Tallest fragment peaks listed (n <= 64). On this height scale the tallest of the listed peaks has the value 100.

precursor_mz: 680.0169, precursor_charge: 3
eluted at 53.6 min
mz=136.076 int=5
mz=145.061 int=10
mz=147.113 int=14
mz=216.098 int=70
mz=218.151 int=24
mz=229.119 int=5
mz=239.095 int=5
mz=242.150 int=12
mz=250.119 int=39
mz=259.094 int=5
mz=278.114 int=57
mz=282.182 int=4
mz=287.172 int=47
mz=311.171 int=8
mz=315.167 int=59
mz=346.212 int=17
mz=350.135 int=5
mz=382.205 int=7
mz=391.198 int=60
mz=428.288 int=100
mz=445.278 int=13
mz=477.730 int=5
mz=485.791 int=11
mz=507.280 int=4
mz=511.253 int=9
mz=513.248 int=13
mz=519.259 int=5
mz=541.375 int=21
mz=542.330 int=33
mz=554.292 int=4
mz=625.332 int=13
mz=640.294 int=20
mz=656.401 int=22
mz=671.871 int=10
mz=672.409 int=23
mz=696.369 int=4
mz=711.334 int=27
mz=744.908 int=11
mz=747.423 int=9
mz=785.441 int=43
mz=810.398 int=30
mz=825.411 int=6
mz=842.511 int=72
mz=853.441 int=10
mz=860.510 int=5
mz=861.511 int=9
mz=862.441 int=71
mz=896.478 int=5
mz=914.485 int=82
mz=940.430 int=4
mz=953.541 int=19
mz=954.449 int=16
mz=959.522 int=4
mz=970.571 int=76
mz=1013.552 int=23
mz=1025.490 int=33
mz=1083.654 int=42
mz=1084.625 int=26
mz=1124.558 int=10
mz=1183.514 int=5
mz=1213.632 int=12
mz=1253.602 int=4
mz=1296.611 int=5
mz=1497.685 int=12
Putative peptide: SGAVPAAAAQ[Deamidated]EAVEEDIPIAK
Confidence: 0.99
Calculated mass: 2037.0266 Da; Cleavages seen: 16 of 20; Protein match: Large ribosomal subunit protein bL12m (MRPL12, P52815); Organism: Homo sapiens; Observed mass: 2037.029 Da
Assignments:
b2 145.061
y1 147.113
b3 216.098
y2 218.151
int(VE) 229.119
int(Q[Deamidated]E) 259.094
int(PIA) 282.182
a4 287.172
int(PAAA) 311.171
b4 315.167
y4 428.288
y9²⁺ 507.280
int(PAAAAQ[Deamidated]) 511.253
y5 541.375
b7 554.292
b8 625.332
y6 656.401
b9 696.369
y7 785.441
b10 825.411
y17-H2O²⁺ 853.441
y17²⁺ 862.441
y8-H2O 896.478
y8 914.485
b11 954.449
y9 1013.552
b12 1025.490
b13 1124.558
y11 1213.632
b14 1253.602
b16 1497.685

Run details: The origin of the sample is Homo sapiens. Fragmentation type: HCD.